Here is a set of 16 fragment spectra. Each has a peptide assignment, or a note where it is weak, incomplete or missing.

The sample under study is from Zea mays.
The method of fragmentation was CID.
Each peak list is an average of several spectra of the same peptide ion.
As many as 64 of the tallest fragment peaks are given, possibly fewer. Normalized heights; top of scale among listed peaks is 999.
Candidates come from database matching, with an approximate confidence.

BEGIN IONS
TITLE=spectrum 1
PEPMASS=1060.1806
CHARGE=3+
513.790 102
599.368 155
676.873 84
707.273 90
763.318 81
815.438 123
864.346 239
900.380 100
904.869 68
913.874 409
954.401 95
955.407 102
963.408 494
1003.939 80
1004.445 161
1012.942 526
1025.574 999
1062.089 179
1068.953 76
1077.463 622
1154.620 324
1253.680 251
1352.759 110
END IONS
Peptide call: GTLGDDDHEQGSAEISDVVVEPITDPLIEK
Assignment confidence: 90%
Peak annotations: y5 at 599.368, y7 +TD at 815.438, y9 +PI at 1025.574, y10 +E at 1154.620, y11 +V at 1253.680, y12 +V at 1352.759, y12++ at 676.873, b15++ at 763.318, b17++ +SD at 864.346, b18++ +V at 913.874, b19++ +V at 963.408, b20++ +V at 1012.942, b21++ +E at 1077.463, b18-H2O++ at 904.869, b19-H2O++ at 954.401, b20-H2O++ at 1003.939, b21-NH3++ at 1068.953, b20-H2O++ iso1 at 1004.445

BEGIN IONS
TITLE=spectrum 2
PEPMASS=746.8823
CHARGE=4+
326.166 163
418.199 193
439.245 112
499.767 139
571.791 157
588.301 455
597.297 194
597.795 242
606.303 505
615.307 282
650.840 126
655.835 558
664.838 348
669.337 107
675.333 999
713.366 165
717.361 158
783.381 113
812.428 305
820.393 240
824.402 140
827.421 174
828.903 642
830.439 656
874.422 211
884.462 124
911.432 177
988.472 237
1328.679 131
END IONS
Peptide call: EVHHLTIPAGSSVPVEITENQASGLEGGR
Assignment confidence: 90%
Peak annotations: y4 at 418.199, y6 +GL at 588.301, y7 +S at 675.333, y9 +QA at 874.422, y10 +N at 988.472, y16++ at 828.903, b6 at 717.361, b7 +I at 830.439, b9++ +PA at 499.767, b11++ +GS at 571.791, b12++ +S at 615.307, b13 +V at 1328.679, b13++ at 664.838, b14++ +P at 713.366, b16++ +VE at 827.421, y16-NH3++ at 820.393, b7-H2O at 812.428, b12-H2O++ at 606.303, b13-H2O++ at 655.835, internal PVE at 326.166, internal PVEI at 439.245, internal PVEITE at 669.337

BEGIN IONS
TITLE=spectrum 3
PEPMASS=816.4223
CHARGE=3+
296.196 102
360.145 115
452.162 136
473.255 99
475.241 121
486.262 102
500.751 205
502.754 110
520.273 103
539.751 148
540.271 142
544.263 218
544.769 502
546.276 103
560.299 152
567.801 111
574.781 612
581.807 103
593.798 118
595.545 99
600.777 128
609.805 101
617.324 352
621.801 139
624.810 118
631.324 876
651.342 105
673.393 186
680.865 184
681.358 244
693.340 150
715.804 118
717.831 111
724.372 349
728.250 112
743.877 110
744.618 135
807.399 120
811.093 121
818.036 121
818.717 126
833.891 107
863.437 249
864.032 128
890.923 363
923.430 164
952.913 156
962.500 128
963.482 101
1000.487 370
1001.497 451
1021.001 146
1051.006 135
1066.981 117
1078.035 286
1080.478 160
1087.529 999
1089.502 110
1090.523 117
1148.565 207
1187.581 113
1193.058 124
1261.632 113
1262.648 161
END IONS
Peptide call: GGEAHQLGLVDALVSPN[+0.9840]DLVNTAR
Assignment confidence: 90%
Peak annotations: y5 at 560.299, y6 +L at 673.393, y9 +PN[+0.9840]D at 1000.487, y9++ at 500.751, y10 +S at 1087.529, y10++ at 544.263, y11++ +V at 593.798, b7 at 693.340, b9 +GL at 863.437, b10 +V at 962.500, b12 +DA at 1148.565, b12++ at 574.781, b13 +L at 1261.632, b13++ at 631.324, b14++ +V at 680.865, b15++ +S at 724.372, b21++ at 1051.006, b10-NH3++ at 473.255, b14++ iso1 at 681.358, y9 iso1 at 1001.497, b13 iso1 at 1262.648

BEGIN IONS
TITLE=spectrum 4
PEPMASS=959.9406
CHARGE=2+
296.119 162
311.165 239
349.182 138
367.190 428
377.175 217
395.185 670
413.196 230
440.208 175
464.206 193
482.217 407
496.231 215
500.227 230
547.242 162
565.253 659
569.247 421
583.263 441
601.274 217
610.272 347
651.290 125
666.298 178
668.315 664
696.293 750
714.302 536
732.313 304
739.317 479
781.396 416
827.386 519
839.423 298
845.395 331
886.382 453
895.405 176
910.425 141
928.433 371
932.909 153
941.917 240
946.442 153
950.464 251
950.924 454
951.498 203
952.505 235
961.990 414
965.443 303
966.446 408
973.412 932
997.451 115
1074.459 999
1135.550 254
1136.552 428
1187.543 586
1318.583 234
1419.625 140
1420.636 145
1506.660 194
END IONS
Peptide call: EPSVSTMLTSFENSFDK
Assignment confidence: 99%
Peak annotations: y4 at 496.231, y5 +N at 610.272, y6 +E at 739.317, y7 +F at 886.382, y8 +S at 973.412, y9 +T at 1074.459, y10 +L at 1187.543, y11 +M at 1318.583, y12 +T at 1419.625, y13 +S at 1506.660, y16++ +PSV at 895.405, b4 at 413.196, b5 +S at 500.227, b6 +T at 601.274, b7 +M at 732.313, b8 +L at 845.395, b9 +T at 946.442, b3-H2O at 296.119, b4-H2O at 395.185, b5-H2O at 482.217, b6-H2O at 583.263, b7-H2O at 714.302, b8-H2O at 827.386, b9-H2O at 928.433, parent-H2O++ at 950.924, y12 iso1 at 1420.636

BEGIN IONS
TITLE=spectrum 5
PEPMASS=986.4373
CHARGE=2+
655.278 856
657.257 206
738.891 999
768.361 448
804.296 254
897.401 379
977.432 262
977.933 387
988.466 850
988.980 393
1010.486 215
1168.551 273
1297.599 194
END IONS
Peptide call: EGIDMEEGTLEIGMEYR
Assignment confidence: 90%
Peak annotations: y5 at 655.278, y6 +I at 768.361, y7 +E at 897.401, y8 +L at 1010.486, y10 +GT at 1168.551, y11 +E at 1297.599, b7 at 804.296

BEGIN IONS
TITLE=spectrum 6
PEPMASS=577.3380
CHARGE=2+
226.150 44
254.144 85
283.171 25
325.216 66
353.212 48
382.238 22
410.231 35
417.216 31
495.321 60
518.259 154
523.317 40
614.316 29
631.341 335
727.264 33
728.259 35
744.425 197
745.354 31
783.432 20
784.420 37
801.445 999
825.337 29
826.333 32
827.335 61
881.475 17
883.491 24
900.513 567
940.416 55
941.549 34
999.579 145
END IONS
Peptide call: GPVVGILTNQR
Assignment confidence: 99%
Peak annotations: y3 +NQR at 417.216, y4 +T at 518.259, y5 +L at 631.341, y6 +I at 744.425, y7 +G at 801.445, y8 +V at 900.513, y9 +V at 999.579, b3 +GPV at 254.144, b4 +V at 353.212, b5 +G at 410.231, b6 +I at 523.317, y5-NH3 at 614.316, y7-H2O at 783.432, y7-NH3 at 784.420, y8-NH3 at 883.491, a3 at 226.150, a4 at 325.216, a5 at 382.238, a6 at 495.321

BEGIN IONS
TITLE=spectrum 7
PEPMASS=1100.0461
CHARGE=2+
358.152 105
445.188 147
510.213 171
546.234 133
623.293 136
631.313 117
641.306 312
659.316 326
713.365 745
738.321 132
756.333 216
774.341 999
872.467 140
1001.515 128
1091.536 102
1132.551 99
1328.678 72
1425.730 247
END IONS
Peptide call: EDLSTLDPPVMEGVDELLAR
Assignment confidence: 90%
Peak annotations: y8 at 872.467, y9 +E at 1001.515, y10 +M at 1132.551, y12 +PV at 1328.678, y13 +P at 1425.730, y13++ at 713.365, b3 +EDL at 358.152, b4 +S at 445.188, b5 +T at 546.234, b6 +L at 659.316, b7 +D at 774.341, b6-H2O at 641.306, b7-H2O at 756.333, a6 at 631.313

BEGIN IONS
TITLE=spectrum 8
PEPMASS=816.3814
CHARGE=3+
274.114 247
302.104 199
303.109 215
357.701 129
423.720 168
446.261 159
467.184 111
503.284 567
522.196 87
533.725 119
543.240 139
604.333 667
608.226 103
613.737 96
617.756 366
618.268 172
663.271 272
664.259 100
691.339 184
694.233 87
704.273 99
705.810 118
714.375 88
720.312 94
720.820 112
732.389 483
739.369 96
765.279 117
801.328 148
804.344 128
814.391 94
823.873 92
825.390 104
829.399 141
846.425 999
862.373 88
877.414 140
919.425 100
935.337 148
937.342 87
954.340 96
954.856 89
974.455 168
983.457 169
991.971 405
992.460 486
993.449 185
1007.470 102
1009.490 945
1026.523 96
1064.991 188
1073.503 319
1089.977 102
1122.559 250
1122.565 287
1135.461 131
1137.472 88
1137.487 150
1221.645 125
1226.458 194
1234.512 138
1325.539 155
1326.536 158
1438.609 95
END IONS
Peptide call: DWYGN[+0.9840]GASTLC[+57.0215]VIYNQTGGTLR
Assignment confidence: 99%
Peak annotations: y4 at 446.261, y5 +G at 503.284, y6 +T at 604.333, y7 +Q at 732.389, y8 +N at 846.425, y8++ at 423.720, y9 +Y at 1009.490, y10 +I at 1122.565, y11 +V at 1221.645, y12++ +C[+57.0215] at 691.339, y16++ at 877.414, y19++ +GN[+0.9840]G at 991.971, y20++ +Y at 1073.503, b2 +DW at 302.104, b4 +YG at 522.196, b6 +N[+0.9840]G at 694.233, b7 +A at 765.279, b11 at 1226.458, b12 +V at 1325.539, b13 +I at 1438.609, y7-H2O at 714.375, y7-H2O++ at 357.701, y8-NH3 at 829.399, y9-NH3 at 992.460, y13-NH3++ at 739.369, y19-NH3++ at 983.457, y20-NH3++ at 1064.991, b9-H2O at 935.337, a2 at 274.114, y9-NH3 iso1 at 993.449, b12 iso1 at 1326.536

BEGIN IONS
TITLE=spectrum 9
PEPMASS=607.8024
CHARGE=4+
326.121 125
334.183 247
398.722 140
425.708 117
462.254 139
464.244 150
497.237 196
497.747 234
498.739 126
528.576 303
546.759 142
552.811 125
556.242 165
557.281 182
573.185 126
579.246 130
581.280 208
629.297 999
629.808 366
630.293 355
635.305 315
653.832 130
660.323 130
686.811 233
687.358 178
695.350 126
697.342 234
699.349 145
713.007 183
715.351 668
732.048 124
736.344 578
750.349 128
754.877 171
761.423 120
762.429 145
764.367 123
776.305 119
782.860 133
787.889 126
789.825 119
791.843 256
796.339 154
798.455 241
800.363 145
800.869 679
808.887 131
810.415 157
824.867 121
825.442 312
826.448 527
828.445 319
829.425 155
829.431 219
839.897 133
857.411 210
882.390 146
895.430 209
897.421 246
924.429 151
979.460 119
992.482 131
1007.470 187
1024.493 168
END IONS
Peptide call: GKEIESALEVDPHVFEKDEEK
Assignment confidence: 90%
Peak annotations: y7 at 924.429, y10++ +PHV at 629.297, y11++ +D at 686.811, y12++ +V at 736.344, y13++ +E at 800.869, y14++ +L at 857.411, b5 at 557.281, b7 +SA at 715.351, b8 +L at 828.445, y5-H2O at 630.293, y13-H2O++ at 791.843, b7-H2O at 697.342, b8-H2O at 810.415, a7 at 687.358, internal PHV at 334.183, y10++ iso1 at 629.808

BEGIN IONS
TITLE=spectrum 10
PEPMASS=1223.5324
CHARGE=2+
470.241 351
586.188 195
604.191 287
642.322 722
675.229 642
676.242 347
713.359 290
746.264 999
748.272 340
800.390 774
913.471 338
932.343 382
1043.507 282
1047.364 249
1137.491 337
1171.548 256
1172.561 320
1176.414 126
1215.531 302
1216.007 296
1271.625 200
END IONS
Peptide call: GDAEC[+57.0215]AAAWDEVEELSATASHAR
Assignment confidence: 99%
Peak annotations: y4 at 470.241, y6 +TA at 642.322, y7 +A at 713.359, y8 +S at 800.390, y9 +L at 913.471, y11 +EE at 1171.548, y21++ at 1137.491, b6 at 604.191, b7 +A at 675.229, b8 +A at 746.264, b9 +W at 932.343, b10 +D at 1047.364, b11 +E at 1176.414, b6-H2O at 586.188, b7 iso1 at 676.242, y11 iso1 at 1172.561

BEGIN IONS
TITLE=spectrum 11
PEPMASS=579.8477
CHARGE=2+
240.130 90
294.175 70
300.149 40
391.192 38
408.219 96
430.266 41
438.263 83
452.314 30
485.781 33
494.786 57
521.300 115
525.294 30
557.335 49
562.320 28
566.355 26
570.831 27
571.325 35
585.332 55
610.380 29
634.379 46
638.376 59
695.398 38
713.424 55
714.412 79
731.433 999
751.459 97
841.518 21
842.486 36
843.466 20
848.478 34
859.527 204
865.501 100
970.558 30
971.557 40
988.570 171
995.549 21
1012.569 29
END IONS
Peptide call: GIEKPILNFK
Assignment confidence: 99%
Peak annotations: y2 +FK at 294.175, y3 +N at 408.219, y4 +L at 521.300, y5 +I at 634.379, y6 +P at 731.433, y7 +K at 859.527, y7++ at 430.266, y8 +E at 988.570, y8++ at 494.786, b3 +GIE at 300.149, b5 +KP at 525.294, b6 +I at 638.376, b7 +L at 751.459, b8 +N at 865.501, b9 +F at 1012.569, y3-NH3 at 391.192, y6-NH3 at 714.412, y8-H2O at 970.558, y8-H2O++ at 485.781, b8-NH3 at 848.478, b9-NH3 at 995.549, a6 at 610.380, parent-H2O++ at 570.831, parent-NH3++ at 571.325, internal PILN at 438.263, internal KPIL at 452.314, internal PILNF at 585.332

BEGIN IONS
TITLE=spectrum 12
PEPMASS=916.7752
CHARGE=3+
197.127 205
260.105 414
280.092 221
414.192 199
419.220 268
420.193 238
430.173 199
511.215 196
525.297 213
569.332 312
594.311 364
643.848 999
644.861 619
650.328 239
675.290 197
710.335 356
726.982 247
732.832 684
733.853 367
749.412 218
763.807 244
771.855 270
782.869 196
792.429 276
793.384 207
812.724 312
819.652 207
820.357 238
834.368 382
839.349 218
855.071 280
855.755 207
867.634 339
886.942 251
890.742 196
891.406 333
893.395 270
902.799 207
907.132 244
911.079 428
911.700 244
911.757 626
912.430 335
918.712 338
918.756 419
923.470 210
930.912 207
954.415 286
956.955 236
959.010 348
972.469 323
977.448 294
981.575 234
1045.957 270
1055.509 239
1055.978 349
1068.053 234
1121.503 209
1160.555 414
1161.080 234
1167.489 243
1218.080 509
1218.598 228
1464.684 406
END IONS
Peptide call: GEQNPLAEDLHQATNYLSQELYSK
Assignment confidence: 60%
Peak annotations: y20++ at 1160.555, b7 at 710.335, b9 +ED at 954.415, b16++ at 891.406, b19++ +LSQ at 1055.509, y6-H2O at 749.412, y7-NH3++ at 419.220, parent-NH3+++ at 911.079

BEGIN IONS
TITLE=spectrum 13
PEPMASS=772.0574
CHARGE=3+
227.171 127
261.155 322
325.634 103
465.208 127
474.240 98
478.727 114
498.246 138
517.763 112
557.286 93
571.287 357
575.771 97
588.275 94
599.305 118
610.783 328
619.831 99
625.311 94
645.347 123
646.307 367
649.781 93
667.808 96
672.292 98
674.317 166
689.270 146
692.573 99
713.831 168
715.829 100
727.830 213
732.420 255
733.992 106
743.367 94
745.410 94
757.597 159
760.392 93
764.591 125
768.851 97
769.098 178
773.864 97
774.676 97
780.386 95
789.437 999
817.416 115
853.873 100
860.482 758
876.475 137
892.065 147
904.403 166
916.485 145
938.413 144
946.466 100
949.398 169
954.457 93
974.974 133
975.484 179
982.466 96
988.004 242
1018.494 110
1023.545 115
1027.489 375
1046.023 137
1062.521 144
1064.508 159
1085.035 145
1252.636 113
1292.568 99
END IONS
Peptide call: FIFDAM[+15.9949]HAITGAYAGPIFVEK
Assignment confidence: 90%
Peak annotations: y6 at 732.420, y7 +G at 789.437, y8 +A at 860.482, y9 +Y at 1023.545, y12 +TGA at 1252.636, y19++ at 1027.489, b2 +FI at 261.155, b8 at 949.398, b11++ +ITG at 610.783, b12++ +A at 646.307, b13++ +Y at 727.830, y19-H2O++ at 1018.494

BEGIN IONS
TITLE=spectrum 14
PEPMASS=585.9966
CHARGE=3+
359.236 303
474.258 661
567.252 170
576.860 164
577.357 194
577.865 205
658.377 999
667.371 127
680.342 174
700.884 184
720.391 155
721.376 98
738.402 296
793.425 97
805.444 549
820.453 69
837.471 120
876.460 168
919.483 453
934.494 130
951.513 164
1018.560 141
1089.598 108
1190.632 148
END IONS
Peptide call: GALNPLTAVNFALDIAR
Assignment confidence: 99%
Peak annotations: y3 +IAR at 359.236, y4 +D at 474.258, y6 +AL at 658.377, y7 +F at 805.444, y8 +N at 919.483, y9 +V at 1018.560, y10 +A at 1089.598, y11 +T at 1190.632, y13++ +PL at 700.884, b7 at 667.371, b8 +A at 738.402, b9 +V at 837.471, b10 +N at 951.513, b8-H2O at 720.391, b8-NH3 at 721.376, b9-NH3 at 820.453, b10-NH3 at 934.494

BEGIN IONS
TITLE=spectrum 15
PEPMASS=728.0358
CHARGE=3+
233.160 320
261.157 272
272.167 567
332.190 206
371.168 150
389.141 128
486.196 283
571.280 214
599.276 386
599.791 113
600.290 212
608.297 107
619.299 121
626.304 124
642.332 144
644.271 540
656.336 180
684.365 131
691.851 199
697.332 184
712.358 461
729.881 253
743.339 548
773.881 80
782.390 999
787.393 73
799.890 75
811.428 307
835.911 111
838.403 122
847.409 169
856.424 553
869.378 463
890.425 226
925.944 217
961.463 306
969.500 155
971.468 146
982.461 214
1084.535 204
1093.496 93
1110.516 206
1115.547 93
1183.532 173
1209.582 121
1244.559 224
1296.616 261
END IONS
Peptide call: FLAASEPAVSVQLGDHGHLAY
Assignment confidence: 99%
Peak annotations: y6 at 697.332, y8 +GD at 869.378, y9 +L at 982.461, y10 +Q at 1110.516, y11 +V at 1209.582, y12 +S at 1296.616, y15++ +PAV at 782.390, y17++ +SE at 890.425, y18++ +A at 925.944, y19++ +A at 961.463, b2 +FL at 261.157, b3 +A at 332.190, b6 +ASE at 619.299, b8 +PA at 787.393, y10-NH3 at 1093.496, y15-NH3++ at 773.881, y16-NH3++ at 838.403, a2 at 233.160

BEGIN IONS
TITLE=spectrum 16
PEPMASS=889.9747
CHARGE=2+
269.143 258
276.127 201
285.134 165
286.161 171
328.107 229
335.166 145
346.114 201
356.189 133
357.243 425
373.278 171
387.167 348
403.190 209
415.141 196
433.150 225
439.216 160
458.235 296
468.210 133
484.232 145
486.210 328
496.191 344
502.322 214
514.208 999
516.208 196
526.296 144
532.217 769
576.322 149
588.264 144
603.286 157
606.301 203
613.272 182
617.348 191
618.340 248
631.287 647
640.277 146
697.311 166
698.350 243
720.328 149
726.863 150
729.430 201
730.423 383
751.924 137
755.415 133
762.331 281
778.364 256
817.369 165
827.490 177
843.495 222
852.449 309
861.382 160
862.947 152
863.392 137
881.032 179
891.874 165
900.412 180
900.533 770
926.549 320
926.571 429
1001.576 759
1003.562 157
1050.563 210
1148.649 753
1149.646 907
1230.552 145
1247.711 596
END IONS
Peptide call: ETDSVVFTGLLDELLK
Assignment confidence: 99%
Peak annotations: y3 +LLK at 373.278, y4 +E at 502.322, y5 +D at 617.348, y6 +L at 730.423, y7 +L at 843.495, y8 +G at 900.533, y9 +T at 1001.576, y10 +F at 1148.649, y11 +V at 1247.711, b3 +ETD at 346.114, b4 +S at 433.150, b5 +V at 532.217, b6 +V at 631.287, b7 +F at 778.364, b3-H2O at 328.107, b4-H2O at 415.141, b5-H2O at 514.208, b6-H2O at 613.272, b8-H2O at 861.382, a6 at 603.286, y10 iso1 at 1149.646